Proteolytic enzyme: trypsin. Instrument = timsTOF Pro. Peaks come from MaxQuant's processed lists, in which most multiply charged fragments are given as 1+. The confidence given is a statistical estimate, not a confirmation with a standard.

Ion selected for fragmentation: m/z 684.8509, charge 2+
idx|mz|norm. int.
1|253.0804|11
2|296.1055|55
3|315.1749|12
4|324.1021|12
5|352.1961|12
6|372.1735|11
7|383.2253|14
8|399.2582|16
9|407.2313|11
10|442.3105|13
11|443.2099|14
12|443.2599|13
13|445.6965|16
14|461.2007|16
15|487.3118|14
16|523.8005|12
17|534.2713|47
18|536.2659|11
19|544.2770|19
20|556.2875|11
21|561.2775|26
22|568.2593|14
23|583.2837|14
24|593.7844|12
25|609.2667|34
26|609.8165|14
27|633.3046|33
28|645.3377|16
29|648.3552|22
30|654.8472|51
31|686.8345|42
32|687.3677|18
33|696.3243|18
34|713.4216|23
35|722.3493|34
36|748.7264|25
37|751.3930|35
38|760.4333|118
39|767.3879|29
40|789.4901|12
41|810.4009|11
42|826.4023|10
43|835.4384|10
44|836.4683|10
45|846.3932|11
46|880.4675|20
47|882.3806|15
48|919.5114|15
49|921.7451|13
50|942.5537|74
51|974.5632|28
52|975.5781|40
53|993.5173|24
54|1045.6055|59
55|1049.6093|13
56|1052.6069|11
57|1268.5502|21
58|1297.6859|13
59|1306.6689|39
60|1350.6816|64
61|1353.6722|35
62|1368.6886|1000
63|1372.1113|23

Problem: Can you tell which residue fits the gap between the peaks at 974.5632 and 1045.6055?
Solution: The peaks are 71.0423 apart, matching alanine (A) with residue mass 71.0371.

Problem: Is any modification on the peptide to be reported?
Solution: Yes, the peptide carries carbamidomethylation on C1, hydroxyisobutyrylation on K4 and carbamidomethylation on C7.

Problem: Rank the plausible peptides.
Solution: C(+57.02)YAK(+86.04)IIC(+57.02)NLK
Estimated confidence: fairly high

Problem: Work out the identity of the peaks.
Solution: 1368.69: parent, 760.43: y6, 1045.61: y8, 296.11: a2, 534.27: y4, 722.35: b5, 609.27: b4, 974.56: y7, 324.10: b2, 835.44: b6

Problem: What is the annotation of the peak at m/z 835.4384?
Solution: At m/z 835.4384: b6, corresponding to the first 6 residues (CYAKII), charge 1+.

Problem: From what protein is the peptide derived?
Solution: Thioredoxin reductase 1, cytoplasmic (Txnrd1, Q9JMH6), residues 535 to 544.

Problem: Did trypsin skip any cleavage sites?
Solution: None present.